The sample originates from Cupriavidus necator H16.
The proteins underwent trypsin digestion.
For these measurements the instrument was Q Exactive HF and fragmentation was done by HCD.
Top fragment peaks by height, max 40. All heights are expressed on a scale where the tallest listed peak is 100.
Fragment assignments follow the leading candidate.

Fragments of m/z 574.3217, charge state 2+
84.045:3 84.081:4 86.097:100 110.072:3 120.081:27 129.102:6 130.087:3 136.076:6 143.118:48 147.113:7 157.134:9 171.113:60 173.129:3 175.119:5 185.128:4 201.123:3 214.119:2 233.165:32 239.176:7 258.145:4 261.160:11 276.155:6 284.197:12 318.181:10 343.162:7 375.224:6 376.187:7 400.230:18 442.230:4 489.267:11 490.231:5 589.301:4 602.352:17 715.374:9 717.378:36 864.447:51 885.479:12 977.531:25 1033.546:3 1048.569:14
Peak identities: y1 at 147.113, y2 at 276.155, y3 at 375.224, y4 at 489.267, y5 at 602.352, y6 at 717.378, y7 at 864.447, y8 at 977.531, y9 at 1048.569, b2 at 171.113, b3 at 284.197, y1-H2O at 129.102, y1-NH3 at 130.087, y2-H2O at 258.145, a2 at 143.118, internal-AL-CO at 157.134, internal-AL at 185.128, internal-NV at 214.119, internal-LF-CO at 233.165, internal-LF at 261.160, internal-DLN at 343.162, internal-LFD at 376.187, internal-DLNV at 442.230, internal-FDLN at 490.231, immonium E-H2O at 84.045, immonium K-NH3 at 84.081, immonium L/I at 86.097, immonium F at 120.081
Candidate peptides:
  VALFDLNVEK (almost certain, 99%)
Calculated monoisotopic mass: 1146.6285 Da
Cleavages seen: 9 of 9
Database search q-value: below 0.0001
Species: Cupriavidus necator
Observed mass: 1146.629 Da